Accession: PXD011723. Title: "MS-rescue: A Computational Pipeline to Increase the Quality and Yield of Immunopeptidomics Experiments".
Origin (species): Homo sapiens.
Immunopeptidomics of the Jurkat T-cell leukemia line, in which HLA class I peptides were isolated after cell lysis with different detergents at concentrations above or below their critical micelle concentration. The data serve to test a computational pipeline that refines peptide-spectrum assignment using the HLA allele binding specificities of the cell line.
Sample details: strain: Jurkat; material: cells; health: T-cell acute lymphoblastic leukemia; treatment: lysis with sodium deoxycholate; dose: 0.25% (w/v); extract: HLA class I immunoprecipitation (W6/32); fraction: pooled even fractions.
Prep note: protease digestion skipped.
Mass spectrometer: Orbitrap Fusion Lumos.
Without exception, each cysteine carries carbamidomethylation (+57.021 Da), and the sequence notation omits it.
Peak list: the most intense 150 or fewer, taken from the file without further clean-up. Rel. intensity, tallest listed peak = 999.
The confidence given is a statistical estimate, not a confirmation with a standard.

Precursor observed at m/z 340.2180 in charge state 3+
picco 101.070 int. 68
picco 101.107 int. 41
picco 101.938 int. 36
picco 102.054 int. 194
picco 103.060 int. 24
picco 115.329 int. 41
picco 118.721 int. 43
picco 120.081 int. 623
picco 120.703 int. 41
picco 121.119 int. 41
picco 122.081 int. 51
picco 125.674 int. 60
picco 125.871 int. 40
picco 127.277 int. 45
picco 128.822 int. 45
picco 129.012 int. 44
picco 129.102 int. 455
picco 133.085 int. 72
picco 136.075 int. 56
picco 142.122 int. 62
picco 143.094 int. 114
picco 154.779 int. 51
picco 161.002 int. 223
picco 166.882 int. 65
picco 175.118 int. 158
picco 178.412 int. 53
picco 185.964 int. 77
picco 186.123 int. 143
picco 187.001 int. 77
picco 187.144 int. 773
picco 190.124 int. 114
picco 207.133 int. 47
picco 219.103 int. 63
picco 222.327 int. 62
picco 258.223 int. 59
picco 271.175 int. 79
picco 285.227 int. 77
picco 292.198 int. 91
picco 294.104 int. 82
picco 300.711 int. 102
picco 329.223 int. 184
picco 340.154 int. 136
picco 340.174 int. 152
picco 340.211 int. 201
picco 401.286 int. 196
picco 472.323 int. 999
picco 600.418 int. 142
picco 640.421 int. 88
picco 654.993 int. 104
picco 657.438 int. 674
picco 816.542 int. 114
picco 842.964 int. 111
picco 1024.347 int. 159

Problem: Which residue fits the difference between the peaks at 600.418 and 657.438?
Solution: They sit 57.020 apart, and that matches glycine (G) (residue mass 57.021).

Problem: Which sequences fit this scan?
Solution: TLFGKAILR
Certainty: 99%
Alternatives: none found

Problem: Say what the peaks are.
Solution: 101.107 -> K immonium, 120.081 -> F immonium, 175.118 -> y1, 186.123 -> internal GK, 187.144 -> a2, 271.175 -> y2-NH3, 292.198 -> y5-NH3^2+, 300.711 -> y5^2+, 329.223 -> y6^2+, 401.286 -> y3, 472.323 -> y4, 600.418 -> y5, 657.438 -> y6

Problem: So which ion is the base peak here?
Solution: For m/z 472.323, the assignment is y4: the last 4 residues (AILR), charge 1+.